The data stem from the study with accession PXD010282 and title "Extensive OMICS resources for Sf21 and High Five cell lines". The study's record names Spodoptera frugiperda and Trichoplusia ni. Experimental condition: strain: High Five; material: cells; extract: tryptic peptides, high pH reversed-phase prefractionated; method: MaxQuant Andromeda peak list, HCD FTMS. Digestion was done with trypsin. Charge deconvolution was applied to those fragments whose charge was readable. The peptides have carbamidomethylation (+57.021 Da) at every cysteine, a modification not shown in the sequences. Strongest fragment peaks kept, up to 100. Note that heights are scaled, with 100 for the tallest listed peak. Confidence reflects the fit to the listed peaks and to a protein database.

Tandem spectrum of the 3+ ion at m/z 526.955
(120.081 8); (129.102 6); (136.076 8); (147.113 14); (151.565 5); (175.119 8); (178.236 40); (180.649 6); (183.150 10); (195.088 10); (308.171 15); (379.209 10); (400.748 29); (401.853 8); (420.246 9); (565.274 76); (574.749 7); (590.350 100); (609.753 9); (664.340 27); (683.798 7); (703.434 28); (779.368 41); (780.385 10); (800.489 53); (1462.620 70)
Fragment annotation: 147.113 -> y1 +K | 420.246 -> y4 +TTA | 590.350 -> y6 +GI | 703.434 -> y7 +L | 800.489 -> y8 +P | 400.748 -> y8^2 | 195.088 -> b2 +GH | 308.171 -> b3 +L | 379.209 -> b4 +A | 565.274 -> b6 +AD | 664.340 -> b7 +V | 779.368 -> b8 +D | 129.102 -> y1-H2O
Leading candidate: GHLAADVDPLGITTAK
ID confidence: very strong
Alternatives: -
Modifications: none | Matched intensity: 68% | Cleavages seen: 10 of 15 | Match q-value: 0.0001 | From protein: 2-oxoglutarate dehydrogenase complex component E1 (LOC113495459, A0A7E5VNT6) | Residues: 149-164 | Stretches of unproven order: G1-H2, A5-D6, G11-I12, T13-A15